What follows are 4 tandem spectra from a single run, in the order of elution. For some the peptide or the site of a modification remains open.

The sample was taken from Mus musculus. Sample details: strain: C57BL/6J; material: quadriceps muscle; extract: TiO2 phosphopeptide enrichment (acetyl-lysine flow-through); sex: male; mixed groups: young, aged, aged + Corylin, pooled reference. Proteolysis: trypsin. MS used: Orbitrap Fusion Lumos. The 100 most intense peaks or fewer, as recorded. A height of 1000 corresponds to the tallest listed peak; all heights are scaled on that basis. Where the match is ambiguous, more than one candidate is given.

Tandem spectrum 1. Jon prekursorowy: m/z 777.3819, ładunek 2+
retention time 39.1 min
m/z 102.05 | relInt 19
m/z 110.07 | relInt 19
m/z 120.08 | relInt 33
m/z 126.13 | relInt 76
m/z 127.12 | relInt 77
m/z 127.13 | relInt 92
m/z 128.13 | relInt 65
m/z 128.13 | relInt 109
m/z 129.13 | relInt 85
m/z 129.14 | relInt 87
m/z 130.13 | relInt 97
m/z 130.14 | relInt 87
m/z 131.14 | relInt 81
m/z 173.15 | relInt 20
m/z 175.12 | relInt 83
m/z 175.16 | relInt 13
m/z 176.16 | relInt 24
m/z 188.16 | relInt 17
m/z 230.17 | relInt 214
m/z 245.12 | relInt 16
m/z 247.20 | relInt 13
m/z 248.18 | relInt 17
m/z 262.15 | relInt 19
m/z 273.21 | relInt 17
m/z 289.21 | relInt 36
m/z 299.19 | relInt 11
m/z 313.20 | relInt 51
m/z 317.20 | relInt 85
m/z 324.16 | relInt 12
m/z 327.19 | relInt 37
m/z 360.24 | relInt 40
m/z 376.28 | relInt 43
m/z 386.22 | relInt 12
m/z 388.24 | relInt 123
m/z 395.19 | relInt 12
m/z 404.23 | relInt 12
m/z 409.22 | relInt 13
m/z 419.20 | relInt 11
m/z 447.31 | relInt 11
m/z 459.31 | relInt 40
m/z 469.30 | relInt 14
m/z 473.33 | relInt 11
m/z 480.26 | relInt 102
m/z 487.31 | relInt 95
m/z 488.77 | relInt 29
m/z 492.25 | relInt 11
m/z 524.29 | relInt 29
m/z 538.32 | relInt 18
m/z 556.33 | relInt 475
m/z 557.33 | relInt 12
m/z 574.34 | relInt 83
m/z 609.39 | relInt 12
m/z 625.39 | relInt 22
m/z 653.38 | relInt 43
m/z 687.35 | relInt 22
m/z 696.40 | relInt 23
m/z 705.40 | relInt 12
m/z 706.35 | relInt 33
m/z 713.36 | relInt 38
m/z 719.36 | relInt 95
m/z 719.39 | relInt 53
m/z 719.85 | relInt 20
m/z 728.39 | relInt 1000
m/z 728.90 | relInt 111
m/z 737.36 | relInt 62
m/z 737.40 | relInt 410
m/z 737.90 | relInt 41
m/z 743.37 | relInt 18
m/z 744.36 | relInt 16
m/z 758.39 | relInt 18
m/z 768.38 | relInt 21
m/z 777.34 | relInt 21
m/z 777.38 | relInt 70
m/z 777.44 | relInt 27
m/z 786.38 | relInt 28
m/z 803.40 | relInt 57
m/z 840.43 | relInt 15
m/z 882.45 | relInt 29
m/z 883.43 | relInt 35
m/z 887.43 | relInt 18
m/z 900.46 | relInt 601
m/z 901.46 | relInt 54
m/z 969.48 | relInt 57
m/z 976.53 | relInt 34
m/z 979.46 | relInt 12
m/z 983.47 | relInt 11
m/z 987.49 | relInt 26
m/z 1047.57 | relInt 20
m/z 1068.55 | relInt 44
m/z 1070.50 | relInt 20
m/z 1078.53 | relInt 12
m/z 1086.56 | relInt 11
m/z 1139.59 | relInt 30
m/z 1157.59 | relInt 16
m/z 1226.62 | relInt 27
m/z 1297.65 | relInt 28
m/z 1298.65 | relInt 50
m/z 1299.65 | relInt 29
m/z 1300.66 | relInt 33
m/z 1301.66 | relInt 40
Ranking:
1. [TMT6plex]-SAVS[Phospho]PPPEAFSR (0.99)
Modified residues: a TMT 6/10/11-plex tag on the N-terminus and phosphorylation on S4 | Error: +0.2 ppm | Bond coverage: 10 of 11 | Protein: Synaptopodin-2 (Synpo2, Q91YE8) | Position in protein: 615-626 | Residues whose order the peaks leave open: P7-E8
Annotation:
102.05 → Imm-E
120.08 → Imm-F
126.13 → tag reporter
127.12 → tag reporter
127.13 → tag reporter
128.13 → tag reporter
128.13 → tag reporter
129.13 → tag reporter
129.14 → tag reporter
130.13 → tag reporter
130.14 → tag reporter
131.14 → tag reporter
175.12 → y1
230.17 → cleaved tag
245.12 → y2-NH3
262.15 → y2
289.21 → a1
317.20 → b1
324.16 → internal PPE
360.24 → a2
388.24 → b2
395.19 → internal PPEA
409.22 → y3
459.31 → a3
469.30 → b3-H2O
480.26 → y4
487.31 → b3
492.25 → internal PPPEA
556.33 → b4-H3PO4
557.33 → b4-H3PO4 isotope
653.38 → b5-H3PO4
706.35 → y6
728.39 → parent-H3PO4++
728.90 → parent-H3PO4++ isotope
768.38 → parent-H2O++
777.38 → parent++
786.38 → y7-NH3
803.40 → y7
882.45 → y8-H2O
883.43 → y8-NH3
900.46 → y8
901.46 → y8 isotope
969.48 → y9-H3PO4
976.53 → b8-H3PO4
1047.57 → b9-H3PO4
1068.55 → y10-H3PO4
1139.59 → y11-H3PO4

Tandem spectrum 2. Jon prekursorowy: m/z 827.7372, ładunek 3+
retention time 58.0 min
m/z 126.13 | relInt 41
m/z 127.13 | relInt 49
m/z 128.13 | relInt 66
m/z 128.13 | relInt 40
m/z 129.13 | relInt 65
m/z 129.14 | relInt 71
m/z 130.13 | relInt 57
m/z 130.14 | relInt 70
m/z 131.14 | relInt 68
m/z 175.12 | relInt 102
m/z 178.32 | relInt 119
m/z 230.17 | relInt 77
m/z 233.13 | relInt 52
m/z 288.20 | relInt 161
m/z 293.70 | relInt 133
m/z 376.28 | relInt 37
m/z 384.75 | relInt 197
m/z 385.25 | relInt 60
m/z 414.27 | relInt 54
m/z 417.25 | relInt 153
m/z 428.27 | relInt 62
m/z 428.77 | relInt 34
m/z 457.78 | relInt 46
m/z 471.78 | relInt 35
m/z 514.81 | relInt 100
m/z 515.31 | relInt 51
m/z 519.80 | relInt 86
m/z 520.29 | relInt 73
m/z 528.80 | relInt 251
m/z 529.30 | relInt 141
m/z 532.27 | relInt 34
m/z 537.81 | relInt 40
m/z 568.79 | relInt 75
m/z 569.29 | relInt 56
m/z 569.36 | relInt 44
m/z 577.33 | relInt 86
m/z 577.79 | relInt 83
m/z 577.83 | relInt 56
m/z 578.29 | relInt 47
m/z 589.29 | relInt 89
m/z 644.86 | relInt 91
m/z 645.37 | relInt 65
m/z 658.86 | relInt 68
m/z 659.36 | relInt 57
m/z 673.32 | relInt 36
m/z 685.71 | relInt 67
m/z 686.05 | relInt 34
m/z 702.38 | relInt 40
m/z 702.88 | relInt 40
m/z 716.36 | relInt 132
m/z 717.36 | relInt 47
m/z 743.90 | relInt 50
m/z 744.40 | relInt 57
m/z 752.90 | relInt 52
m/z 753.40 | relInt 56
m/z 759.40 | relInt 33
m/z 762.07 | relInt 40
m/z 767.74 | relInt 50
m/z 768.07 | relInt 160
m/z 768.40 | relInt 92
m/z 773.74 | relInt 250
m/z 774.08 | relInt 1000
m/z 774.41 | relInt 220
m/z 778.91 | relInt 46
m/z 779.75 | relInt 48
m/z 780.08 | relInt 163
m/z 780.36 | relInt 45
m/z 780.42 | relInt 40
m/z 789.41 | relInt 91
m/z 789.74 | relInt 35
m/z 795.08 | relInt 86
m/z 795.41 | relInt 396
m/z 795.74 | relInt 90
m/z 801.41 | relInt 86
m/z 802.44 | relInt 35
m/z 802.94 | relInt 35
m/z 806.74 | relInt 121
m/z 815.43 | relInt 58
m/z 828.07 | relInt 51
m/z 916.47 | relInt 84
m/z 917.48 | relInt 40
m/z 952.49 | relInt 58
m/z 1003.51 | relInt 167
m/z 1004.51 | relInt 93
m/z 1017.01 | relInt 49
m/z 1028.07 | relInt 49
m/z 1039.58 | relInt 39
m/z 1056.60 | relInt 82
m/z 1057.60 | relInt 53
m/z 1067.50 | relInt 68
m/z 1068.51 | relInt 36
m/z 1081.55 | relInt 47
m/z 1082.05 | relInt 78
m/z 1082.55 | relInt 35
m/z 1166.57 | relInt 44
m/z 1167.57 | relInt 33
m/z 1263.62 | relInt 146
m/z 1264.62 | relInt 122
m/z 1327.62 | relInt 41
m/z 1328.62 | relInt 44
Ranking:
1. [TMT6plex]-SIRIS[Phospho]SSNPYSTVTM[Oxidation]DELR (0.70)
2. [TMT6plex]-SIRISS[Phospho]SNPYSTVTM[Oxidation]DELR (0.30)
Positional isomers that this scan does not fully resolve.
Protein: Alpha-actinin-2 (Actn2, Q9JI91) | Position in protein: 590-608
Annotation (top candidate):
126.13 → tag reporter
127.13 → tag reporter
128.13 → tag reporter
128.13 → tag reporter
129.13 → tag reporter
129.14 → tag reporter
130.13 → tag reporter
130.14 → tag reporter
131.14 → tag reporter
175.12 → y1
230.17 → cleaved tag
288.20 → y2
293.70 → b3++
384.75 → b5-H3PO4++
385.25 → b5-H3PO4++ isotope
417.25 → y3
428.27 → b6-H3PO4++
428.77 → b6-H3PO4++ isotope
471.78 → b7-H3PO4++
528.80 → b8-H3PO4++
529.30 → b8-H3PO4++ isotope
532.27 → y4
568.79 → b8-H2O++
569.29 → b8-H2O++ isotope
569.36 → b3-NH3
577.33 → b9-H3PO4++
577.79 → b8++
577.83 → b9-H3PO4++ isotope
578.29 → b8++ isotope
658.86 → b10-H3PO4++
659.36 → b10-H3PO4++ isotope
702.38 → b11-H3PO4++
702.88 → b11-H3PO4++ isotope
716.36 → y6-CH4SO
717.36 → y6-CH4SO isotope
752.90 → b12-H3PO4++
753.40 → b12-H3PO4++ isotope
780.36 → y6
795.08 → parent-H3PO4+++
802.44 → b13-H3PO4++
802.94 → b13-H3PO4++ isotope
815.43 → y7-CH4SO
916.47 → y8-CH4SO
917.48 → y8-CH4SO isotope
1003.51 → y9-CH4SO
1004.51 → y9-CH4SO isotope
1056.60 → b8-H3PO4
1057.60 → b8-H3PO4 isotope
1067.50 → y9
1068.51 → y9 isotope
1166.57 → y10-CH4SO
1167.57 → y10-CH4SO isotope
1263.62 → y11-CH4SO
1264.62 → y11-CH4SO isotope
1327.62 → y11
1328.62 → y11 isotope

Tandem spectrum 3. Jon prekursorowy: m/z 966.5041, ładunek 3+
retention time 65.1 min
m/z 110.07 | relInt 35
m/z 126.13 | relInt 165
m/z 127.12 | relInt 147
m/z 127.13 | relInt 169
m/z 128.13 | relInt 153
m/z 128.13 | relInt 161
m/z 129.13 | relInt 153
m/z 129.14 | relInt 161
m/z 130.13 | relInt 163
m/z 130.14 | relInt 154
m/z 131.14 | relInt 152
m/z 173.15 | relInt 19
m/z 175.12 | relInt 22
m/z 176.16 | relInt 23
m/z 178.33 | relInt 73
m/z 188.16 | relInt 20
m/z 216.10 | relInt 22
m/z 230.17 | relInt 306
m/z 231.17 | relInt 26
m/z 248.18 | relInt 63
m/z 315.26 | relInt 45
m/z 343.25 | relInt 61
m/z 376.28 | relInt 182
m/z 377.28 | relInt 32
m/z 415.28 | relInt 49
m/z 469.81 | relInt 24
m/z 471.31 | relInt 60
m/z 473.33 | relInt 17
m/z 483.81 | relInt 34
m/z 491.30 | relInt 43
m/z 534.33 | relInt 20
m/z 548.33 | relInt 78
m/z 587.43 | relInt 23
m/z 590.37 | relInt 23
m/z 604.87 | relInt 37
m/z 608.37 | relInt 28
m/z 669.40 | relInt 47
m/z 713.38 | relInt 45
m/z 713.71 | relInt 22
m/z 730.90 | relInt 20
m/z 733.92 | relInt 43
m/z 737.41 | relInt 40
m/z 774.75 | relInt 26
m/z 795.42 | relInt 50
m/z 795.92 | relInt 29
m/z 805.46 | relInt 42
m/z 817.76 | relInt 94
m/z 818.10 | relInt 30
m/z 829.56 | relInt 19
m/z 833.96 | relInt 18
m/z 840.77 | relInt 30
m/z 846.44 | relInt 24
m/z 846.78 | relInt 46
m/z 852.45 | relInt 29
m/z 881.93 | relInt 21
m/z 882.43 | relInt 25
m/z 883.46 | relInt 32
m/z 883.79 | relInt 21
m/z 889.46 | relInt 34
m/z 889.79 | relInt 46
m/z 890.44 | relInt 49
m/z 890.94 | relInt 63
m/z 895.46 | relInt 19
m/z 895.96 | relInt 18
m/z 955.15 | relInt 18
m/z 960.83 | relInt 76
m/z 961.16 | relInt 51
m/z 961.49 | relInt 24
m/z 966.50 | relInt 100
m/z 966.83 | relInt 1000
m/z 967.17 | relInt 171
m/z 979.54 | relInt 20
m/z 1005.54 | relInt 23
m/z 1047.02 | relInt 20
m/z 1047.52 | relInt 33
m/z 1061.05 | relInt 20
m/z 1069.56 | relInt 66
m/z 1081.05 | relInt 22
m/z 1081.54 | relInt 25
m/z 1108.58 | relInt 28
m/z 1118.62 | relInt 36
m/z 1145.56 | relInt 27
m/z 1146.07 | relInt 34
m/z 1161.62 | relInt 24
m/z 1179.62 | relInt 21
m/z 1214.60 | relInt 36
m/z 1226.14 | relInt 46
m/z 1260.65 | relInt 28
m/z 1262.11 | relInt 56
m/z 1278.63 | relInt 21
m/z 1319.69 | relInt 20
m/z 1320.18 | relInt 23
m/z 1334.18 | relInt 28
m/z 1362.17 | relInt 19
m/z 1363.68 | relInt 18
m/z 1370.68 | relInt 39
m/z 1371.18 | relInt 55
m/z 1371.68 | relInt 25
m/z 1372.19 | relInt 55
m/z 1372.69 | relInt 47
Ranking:
1. [TMT6plex]-IQHELEEAEERADIAESQVN[Deamidated]K[TMT6plex] (0.99)
Modified residues: a TMT 6/10/11-plex tag on the N-terminus, deamidation on N20 and a TMT 6/10/11-plex tag on K21 | Error: +2.9 ppm | Bond coverage: 15 of 20 | Residues whose order the peaks leave open: L5-E6, R11-D13, A15-E16, S17-Q18
Annotation:
110.07 → Imm-H
126.13 → tag reporter
127.12 → tag reporter
127.13 → tag reporter
128.13 → tag reporter
128.13 → tag reporter
129.13 → tag reporter
129.14 → tag reporter
130.13 → tag reporter
130.14 → tag reporter
131.14 → tag reporter
230.17 → cleaved tag
231.17 → cleaved tag isotope
315.26 → a1
343.25 → b1
376.28 → y1
377.28 → y1 isotope
471.31 → b2
491.30 → y2
590.37 → y3
608.37 → b3
730.90 → y11++
737.41 → b4
795.42 → y12++
795.92 → y12++ isotope
805.46 → y5
881.93 → b13-NH3++
882.43 → b13-NH3++ isotope
890.44 → b13++
890.94 → b13++ isotope
895.46 → y14++
895.96 → y14++ isotope
960.83 → parent-NH3+++
961.16 → parent-NH3+++ isotope
961.49 → parent-NH3+++ 2nd isotope
966.50 → parent+++
979.54 → b6
1005.54 → y7
1047.02 → b16++
1047.52 → b16++ isotope
1081.05 → y17++
1081.54 → y17++ isotope
1108.58 → b7
1118.62 → y8
1145.56 → y18++
1146.07 → y18++ isotope
1179.62 → b8

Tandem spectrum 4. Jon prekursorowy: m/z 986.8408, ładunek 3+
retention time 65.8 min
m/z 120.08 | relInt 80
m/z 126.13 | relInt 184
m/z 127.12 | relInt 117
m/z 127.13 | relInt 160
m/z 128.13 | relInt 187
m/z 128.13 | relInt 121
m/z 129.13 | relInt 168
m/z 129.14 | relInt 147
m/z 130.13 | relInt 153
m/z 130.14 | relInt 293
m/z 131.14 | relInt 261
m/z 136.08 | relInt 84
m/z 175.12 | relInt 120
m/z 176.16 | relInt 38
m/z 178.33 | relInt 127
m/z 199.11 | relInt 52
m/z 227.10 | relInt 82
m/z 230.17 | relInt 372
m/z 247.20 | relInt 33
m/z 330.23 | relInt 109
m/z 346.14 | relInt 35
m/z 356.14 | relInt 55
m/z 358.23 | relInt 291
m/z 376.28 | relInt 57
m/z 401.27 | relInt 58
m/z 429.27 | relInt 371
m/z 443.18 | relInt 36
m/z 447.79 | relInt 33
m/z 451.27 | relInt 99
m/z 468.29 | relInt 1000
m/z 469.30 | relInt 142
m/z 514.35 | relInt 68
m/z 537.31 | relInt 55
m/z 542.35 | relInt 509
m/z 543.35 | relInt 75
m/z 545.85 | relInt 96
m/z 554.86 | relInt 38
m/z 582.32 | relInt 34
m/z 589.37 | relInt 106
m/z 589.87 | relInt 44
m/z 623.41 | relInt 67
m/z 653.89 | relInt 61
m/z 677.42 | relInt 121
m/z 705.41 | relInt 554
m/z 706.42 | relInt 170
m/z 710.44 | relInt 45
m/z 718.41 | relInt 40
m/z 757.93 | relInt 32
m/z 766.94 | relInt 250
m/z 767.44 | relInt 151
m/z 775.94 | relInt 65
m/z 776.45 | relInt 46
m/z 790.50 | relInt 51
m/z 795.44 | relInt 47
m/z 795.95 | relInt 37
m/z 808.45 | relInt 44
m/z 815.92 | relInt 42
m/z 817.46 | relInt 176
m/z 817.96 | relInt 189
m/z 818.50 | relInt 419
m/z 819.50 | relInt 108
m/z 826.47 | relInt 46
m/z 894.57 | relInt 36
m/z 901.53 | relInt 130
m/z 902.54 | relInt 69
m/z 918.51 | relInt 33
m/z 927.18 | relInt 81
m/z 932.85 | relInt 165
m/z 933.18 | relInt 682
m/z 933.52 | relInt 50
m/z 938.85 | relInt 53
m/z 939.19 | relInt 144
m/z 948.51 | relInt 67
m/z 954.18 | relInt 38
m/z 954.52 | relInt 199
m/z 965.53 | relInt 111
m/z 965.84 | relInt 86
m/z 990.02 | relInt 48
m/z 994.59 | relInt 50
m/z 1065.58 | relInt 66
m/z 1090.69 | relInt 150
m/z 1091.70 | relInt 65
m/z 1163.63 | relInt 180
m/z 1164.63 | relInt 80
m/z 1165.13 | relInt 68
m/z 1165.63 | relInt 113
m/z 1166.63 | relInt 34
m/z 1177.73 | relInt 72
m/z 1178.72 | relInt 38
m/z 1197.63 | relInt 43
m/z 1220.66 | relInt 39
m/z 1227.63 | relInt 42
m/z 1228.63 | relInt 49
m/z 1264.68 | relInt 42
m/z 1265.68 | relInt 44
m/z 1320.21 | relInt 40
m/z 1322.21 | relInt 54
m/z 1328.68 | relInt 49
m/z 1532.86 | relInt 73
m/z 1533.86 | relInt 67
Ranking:
1. [TMT6plex]-QALYLM[Oxidation]FDTPQ[Deamidated]ES[Phospho]PVK[TMT6plex]SPPVR (0.90)
Modified residues: a TMT 6/10/11-plex tag on the N-terminus, oxidation on M6, deamidation on Q11, phosphorylation on S13 and a TMT 6/10/11-plex tag on K16 | Error: -0.3 ppm | Bond coverage: 11 of 20 | Protein: Transforming acidic coiled-coil-containing protein 2 (Tacc2, Q9JJG0) | Position in protein: 747-767 | Residues whose order the peaks leave open: F7-D8, P10-S13, P14-S17, P18-V20
Annotation:
120.08 → Imm-F
126.13 → tag reporter
127.12 → tag reporter
127.13 → tag reporter
128.13 → tag reporter
128.13 → tag reporter
129.13 → tag reporter
129.14 → tag reporter
130.13 → tag reporter
130.14 → tag reporter
131.14 → tag reporter
136.08 → Imm-Y
175.12 → y1
199.11 → internal TP
227.10 → internal PQ[Deamidated]
230.17 → cleaved tag
330.23 → a1
356.14 → internal PQ[Deamidated]E
358.23 → b1
401.27 → a2
429.27 → b2
443.18 → internal DTPQ[Deamidated]
447.79 → y6-H2O++
451.27 → y4-NH3
468.29 → y4
469.30 → y4 isotope
514.35 → a3
537.31 → y5-H2O
542.35 → b3
543.35 → b3 isotope
545.85 → y8-H2O++
554.86 → y8++
589.37 → y9-H3PO4++
589.87 → y9-H3PO4++ isotope
653.89 → y10-H3PO4++
677.42 → a4
705.41 → b4
706.42 → b4 isotope
718.41 → y11-H3PO4++
766.94 → y12-H3PO4++
767.44 → y12-H3PO4++ isotope
790.50 → a5
815.92 → y12++
817.46 → y13-H3PO4++
817.96 → y13-H3PO4++ isotope
818.50 → b5
819.50 → b5 isotope
894.57 → y6-H2O
901.53 → b6-CH4SO
902.54 → b6-CH4SO isotope
948.51 → b6-NH3
954.18 → parent-H3PO4+++
965.53 → b6
1090.69 → y8-H2O
1091.70 → y8-H2O isotope
1163.63 → b8-CH4SO
1164.63 → b8-CH4SO isotope
1165.63 → b8-CH4SO 2nd isotope
1166.63 → b8-CH4SO 3rd isotope
1177.73 → y9-H3PO4
1178.72 → y9-H3PO4 isotope
1227.63 → b8
1228.63 → b8 isotope
1264.68 → b9-CH4SO
1265.68 → b9-CH4SO isotope
1328.68 → b9
1532.86 → y12-H3PO4
1533.86 → y12-H3PO4 isotope